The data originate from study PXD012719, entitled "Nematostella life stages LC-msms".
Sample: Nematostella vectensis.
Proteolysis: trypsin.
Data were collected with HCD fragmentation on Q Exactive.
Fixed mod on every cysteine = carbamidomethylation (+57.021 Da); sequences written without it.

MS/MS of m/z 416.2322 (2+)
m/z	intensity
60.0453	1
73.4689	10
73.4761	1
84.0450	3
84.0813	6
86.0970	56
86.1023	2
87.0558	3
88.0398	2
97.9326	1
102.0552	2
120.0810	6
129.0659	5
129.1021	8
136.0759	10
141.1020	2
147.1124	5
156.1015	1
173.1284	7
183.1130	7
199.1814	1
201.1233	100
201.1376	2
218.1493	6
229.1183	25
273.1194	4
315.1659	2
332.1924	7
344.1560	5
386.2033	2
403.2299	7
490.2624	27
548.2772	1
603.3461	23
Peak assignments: 147.1124 y1, 218.1493 y2, 332.1924 y3, 403.2299 y4, 490.2624 y5, 603.3461 y6, 229.1183 b2, 129.1021 y1-H2O, 315.1659 y3-NH3, 386.2033 y4-NH3, 88.0398 a1, 201.1233 a2, 273.1194 internal SAN, 344.1560 internal SANA, 60.0453 Imm-S, 84.0813 Imm-K-NH3, 86.0970 Imm-L/I, 87.0558 Imm-N
Hits:
- DLLSANAK [0.99]
Mods: none; Calculated monoisotopic mass: 830.4498 Da; Error: +0.1 ppm; Source protein: Malate dehydrogenase, cytoplasmic (NEMVEDRAFT_v1g185681, A7S4V3); Measured neutral mass: 830.450 Da; Order not fixed by the main ion series: D1-L2